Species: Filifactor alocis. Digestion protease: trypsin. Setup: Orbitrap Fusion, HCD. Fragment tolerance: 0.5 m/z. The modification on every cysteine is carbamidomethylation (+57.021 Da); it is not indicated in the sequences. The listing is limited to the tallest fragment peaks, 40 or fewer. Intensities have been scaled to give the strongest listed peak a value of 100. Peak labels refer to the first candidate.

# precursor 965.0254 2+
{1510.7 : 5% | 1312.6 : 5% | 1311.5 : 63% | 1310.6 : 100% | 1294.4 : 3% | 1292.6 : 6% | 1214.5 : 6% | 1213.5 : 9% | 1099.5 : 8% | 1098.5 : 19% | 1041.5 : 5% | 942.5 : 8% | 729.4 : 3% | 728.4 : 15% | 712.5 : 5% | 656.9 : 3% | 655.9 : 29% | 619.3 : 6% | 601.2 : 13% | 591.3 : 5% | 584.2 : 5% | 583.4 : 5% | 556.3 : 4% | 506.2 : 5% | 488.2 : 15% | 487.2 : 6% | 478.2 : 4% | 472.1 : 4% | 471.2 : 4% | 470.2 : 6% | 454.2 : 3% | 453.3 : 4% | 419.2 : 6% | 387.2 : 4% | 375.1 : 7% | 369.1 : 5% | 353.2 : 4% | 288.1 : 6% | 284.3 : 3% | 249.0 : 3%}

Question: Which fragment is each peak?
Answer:
mz,ion
288.1,y2+
419.2,b4+
478.2,a5+
488.2,b5-H2O+
506.2,b5+
591.3,a6+
601.2,b6-H2O+
619.3,b6+
655.9,y12++
712.5,y13++
728.4,y6+
729.4,y6+ isotope
942.5,y8+
1041.5,y9+
1098.5,y10+
1099.5,y10+ isotope
1213.5,y11+
1214.5,y11+ isotope
1292.6,y12-H2O+
1310.6,y12+
1311.5,y12+ isotope
1510.7,y14+

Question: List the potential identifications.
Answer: IGFTSLPDGVTLPNQTLR - almost certain